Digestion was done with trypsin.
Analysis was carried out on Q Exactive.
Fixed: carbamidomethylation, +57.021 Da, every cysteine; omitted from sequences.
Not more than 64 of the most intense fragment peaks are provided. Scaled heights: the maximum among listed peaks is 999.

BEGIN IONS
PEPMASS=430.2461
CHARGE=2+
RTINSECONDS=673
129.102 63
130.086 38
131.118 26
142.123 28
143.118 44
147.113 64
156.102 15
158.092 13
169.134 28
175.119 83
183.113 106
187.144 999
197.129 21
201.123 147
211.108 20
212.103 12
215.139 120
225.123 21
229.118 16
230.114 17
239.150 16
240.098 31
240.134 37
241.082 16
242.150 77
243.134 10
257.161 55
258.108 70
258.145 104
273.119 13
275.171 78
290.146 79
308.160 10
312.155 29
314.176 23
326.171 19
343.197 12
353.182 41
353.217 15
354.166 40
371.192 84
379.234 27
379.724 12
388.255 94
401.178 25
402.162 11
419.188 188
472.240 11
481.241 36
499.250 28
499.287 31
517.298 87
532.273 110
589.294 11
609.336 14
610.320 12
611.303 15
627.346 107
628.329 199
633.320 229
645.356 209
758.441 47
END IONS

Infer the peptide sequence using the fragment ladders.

From precursor m/z 430.2461 and charge 2+, the neutral mass comes to 858.478 Da.

Reading from the C-terminal end, the y series starts at water plus a proton (19.018):
y1 147.113: +128.095 = K
y2 275.171: +128.058 = Q
y3 388.255: +113.084 = L/I
y4 517.298: +129.043 = E
y5 645.356: +128.058 = Q
y6 758.441: +113.085 = L/I
Subtract the last y ion from the whole peptide (MH+): 101.04 = T

b ladder as read from the N-terminus, with a proton (1.007) as the base:
b2 215.139: +214.132 = a gap (could be L/I + T, in either order)
b3 343.197: +128.058 = Q
b4 472.240: +129.043 = E
(MH+ - H2O) less the final b ion: 369.23 = a gap, not read here

Peptide matched to the spectrum: TLQELQK, computed mass 858.481 Da. Note that the steps do not separate L from I.

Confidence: confident, 99%
What each peak is: y1-H2O = 129.102, y1-NH3 = 130.086, y1 = 147.113, a2 = 187.144, b2-H2O = 197.129, b2 = 215.139, internal-EL-H2O = 225.123, internal-QE-CO = 230.114, internal-QE-H2O = 240.098, internal-LQ = 242.150, internal-EL = 243.134, y2-H2O = 257.161, internal-QE = 258.108, y2-NH3 = 258.145, y2 = 275.171, y5-H2O++ = 314.176, b3-NH3 = 326.171, b3 = 343.197, internal-LQE-H2O = 353.182, internal-LQE = 371.192, y6++ = 379.724, y3 = 388.255, b4 = 472.240, internal-QELQ = 499.250, y4-H2O = 499.287, y4 = 517.298, y5-H2O = 627.346, y5-NH3 = 628.329, y5 = 645.356, y6 = 758.441